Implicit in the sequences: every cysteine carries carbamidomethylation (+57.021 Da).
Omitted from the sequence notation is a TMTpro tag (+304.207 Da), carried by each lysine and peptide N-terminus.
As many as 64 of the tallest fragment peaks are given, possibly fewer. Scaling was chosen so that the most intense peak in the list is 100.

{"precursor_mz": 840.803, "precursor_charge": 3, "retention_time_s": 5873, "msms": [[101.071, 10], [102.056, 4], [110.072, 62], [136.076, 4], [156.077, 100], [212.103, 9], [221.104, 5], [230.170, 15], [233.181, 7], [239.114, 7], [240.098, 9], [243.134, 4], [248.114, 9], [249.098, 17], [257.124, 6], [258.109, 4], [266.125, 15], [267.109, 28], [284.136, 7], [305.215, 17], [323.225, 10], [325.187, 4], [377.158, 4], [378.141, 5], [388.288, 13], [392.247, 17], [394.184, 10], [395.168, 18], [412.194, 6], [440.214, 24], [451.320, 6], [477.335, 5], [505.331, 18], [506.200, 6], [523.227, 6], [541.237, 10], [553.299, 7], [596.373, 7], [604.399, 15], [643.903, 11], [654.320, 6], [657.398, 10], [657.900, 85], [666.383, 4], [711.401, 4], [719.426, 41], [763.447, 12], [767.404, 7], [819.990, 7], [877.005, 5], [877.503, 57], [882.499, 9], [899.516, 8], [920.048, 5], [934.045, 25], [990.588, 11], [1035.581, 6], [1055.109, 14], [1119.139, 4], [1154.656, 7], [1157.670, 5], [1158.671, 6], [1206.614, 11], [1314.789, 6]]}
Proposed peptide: SIVDYKPNLDLLEQQH
Confidence in the match: 0.99
Alternative assignments: nothing close
PTMs: only the fixed ones; Chemical formula: C101[13C]14H184N24[15N]4O34; Monoisotopic mass: 2519.3881 Da; Matched intensity: 80%; Bond coverage: 13 of 15; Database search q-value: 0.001; Taxon: Homo sapiens; Precursor neutral mass: 2519.387 Da; Specificity: one end was not made by the enzyme; Stretches of unproven order: Y5-K6, P7-N8
Fragment assignments:
mz,ion
101.071,imm. Q
102.056,imm. E
110.072,imm. H
136.076,imm. Y
156.077,y1
212.103,int PN
240.098,int EQ-H2O
243.134,int LE
257.124,int QQ
258.109,int EQ
266.125,y2-H2O
267.109,y2-NH3
284.136,y2
305.215,tag ion
325.187,int PNL
392.247,b1
394.184,y3-H2O
395.168,y3-NH3
412.194,y3
440.214,int PNLD
477.335,a2
505.331,b2
523.227,y4-H2O
541.237,y4
553.299,int PNLDL
596.373,int YK
604.399,b3
654.320,y5
657.900,b6++
666.383,int PNLDLL
711.401,int DYK
719.426,b4
763.447,b8++
767.404,y6
819.990,b9++
877.503,b10++
934.045,b11++
990.588,b12++
1055.109,b13++
1119.139,b14++
1206.614,y10
1314.789,b6

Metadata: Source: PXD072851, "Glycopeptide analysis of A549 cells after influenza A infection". Host proteins cross-linked to influenza A haemagglutinin were knocked down by siRNA in A549 cells, and the effect on the host proteome and on haemagglutinin glycosylation after infection was measured. Full proteome and glycopeptide-enriched samples were TMT-labelled, pooled and pre-fractionated before LC-MS/MS; these runs are full-proteome fractions of one TMT set. Sample conditions: organism: Homo sapiens; influenza A virus; strain: A549; material: cells; fraction: F14. Digestion enzyme: trypsin. Note that fragmentation was by HCD.